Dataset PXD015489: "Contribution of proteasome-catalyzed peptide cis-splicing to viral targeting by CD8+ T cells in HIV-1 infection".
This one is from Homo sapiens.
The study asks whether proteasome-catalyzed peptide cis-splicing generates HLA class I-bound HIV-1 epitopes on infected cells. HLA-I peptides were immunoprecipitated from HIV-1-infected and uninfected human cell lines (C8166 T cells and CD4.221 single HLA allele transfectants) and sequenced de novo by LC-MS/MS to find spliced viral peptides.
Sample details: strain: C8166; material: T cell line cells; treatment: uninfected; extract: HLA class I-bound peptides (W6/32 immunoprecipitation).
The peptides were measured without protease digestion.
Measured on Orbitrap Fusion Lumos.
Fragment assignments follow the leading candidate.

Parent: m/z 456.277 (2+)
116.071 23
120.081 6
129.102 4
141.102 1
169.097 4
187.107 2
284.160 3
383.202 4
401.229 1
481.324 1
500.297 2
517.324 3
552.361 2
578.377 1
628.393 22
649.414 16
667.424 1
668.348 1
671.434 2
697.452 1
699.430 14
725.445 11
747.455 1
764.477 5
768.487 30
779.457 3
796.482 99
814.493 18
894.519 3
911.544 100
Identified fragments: 116.071 [y1 +P], 187.107 [y2 +A], 284.160 [y3 +P], 667.424 [y6 +RVK], 764.477 [y7 +P], 401.229 [b3 +FPR], 500.297 [b4 +V], 628.393 [b5 +K], 725.445 [b6 +P], 796.482 [b7 +A], 169.097 [y2-H2O], 747.455 [y7-NH3], 779.457 [b7-NH3], 697.452 [a6], 768.487 [a7], 911.544 [p], 481.324 [int PRVK], 578.377 [int PRVKP], 649.414 [int PRVKPA], 120.081 [imm(F)]
Best candidate: FPRVKPAP (confidence 99%)
PTMs: none | Molecular formula: C44H70N12O9 | Monoisotopic mass: 910.5389 Da | Backbone bonds with an ion: 7 of 7 | From protein: Interleukin enhancer-binding factor 2 (ILF2, Q12905) | Organism: Homo sapiens | Observed mass: 910.539 Da